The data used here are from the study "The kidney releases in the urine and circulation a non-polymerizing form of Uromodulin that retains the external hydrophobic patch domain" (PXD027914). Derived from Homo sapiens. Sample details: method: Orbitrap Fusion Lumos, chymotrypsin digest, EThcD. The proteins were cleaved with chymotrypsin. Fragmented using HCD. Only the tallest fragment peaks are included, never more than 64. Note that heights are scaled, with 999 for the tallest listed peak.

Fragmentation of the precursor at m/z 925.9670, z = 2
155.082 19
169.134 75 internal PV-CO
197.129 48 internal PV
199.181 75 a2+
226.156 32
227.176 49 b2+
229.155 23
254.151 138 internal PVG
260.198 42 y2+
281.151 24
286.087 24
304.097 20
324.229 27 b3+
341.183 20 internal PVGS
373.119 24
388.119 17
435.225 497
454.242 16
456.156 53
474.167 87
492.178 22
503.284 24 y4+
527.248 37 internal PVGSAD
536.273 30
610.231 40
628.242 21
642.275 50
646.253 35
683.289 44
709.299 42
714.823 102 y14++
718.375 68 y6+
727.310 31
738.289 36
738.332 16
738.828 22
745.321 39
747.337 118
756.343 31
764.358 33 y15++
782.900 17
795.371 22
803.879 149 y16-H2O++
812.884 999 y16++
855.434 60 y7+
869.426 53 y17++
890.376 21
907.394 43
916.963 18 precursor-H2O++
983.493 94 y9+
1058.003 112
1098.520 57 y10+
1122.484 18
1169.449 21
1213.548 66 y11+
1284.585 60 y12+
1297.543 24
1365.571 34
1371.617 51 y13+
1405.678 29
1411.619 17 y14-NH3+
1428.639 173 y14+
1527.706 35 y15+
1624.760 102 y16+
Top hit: LLPVGSADDGAHSQNEKL
Match probability: 0.99
Close rivals: none found
Mods: none
Calculated monoisotopic mass: 1849.9170 Da
Precursor error: +1.3 ppm
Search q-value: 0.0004
Neutral mass: 1849.919 Da
Cleavage: one end was not made by the enzyme
Residues the ladder does not order: G10-A11, S13-Q14, N15-E16, K17-L18